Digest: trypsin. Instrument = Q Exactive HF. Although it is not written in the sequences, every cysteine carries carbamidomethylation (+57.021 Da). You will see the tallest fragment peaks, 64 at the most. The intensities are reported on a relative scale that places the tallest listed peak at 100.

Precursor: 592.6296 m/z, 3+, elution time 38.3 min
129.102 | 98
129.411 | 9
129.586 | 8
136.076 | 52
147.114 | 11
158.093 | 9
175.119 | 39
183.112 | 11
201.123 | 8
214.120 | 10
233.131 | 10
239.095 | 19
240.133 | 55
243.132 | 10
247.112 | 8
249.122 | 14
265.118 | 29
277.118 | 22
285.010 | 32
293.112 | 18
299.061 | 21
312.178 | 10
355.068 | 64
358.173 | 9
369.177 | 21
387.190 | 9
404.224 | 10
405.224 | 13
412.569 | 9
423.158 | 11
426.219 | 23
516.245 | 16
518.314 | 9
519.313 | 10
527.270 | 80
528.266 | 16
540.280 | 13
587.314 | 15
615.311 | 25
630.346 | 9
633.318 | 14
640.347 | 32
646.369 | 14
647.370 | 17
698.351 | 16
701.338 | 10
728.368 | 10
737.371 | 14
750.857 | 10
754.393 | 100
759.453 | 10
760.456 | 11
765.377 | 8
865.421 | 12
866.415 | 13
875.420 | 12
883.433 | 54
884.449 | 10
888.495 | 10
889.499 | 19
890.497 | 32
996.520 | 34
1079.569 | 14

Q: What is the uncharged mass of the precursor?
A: 1774.867 Da, i.e. (m/z − 1.00728) × 3.

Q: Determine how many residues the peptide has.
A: 14 amino acid residues.

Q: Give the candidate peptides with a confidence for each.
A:
#1 EKEFVM(ox)LENLTNHR, 99%

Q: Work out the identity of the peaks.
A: 158.093 -> y1-NH3+ | 175.119 -> y1+ | 240.133 -> b2-H2O+ | 243.132 -> int. LE | 247.112 -> int. VM(ox) | 249.122 -> int. EF-CO | 277.118 -> int. EF | 312.178 -> y2+ | 369.177 -> b3-H2O+ | 387.190 -> b3+ | 426.219 -> y3+ | 516.245 -> b4-H2O+ | 527.270 -> y4+ | 615.311 -> b5-H2O+ | 633.318 -> b5+ | 640.347 -> y5+ | 737.371 -> y6-NH3+ | 750.857 -> y12-H2O++ | 754.393 -> y6+ | 865.421 -> y7-H2O+ | 866.415 -> y7-NH3+ | 875.420 -> b7-H2O+ | 883.433 -> y7+ | 996.520 -> y8+

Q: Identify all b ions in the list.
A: b3 and b5.

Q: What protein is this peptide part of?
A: LTD domain-containing protein (ASPBRDRAFT_61553, A0A1L9V2F2), residues 272 to 285.

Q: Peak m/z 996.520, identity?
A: That peak, m/z 996.520, is y8+: the last 8 residues (LENLTNHR), charge 1+.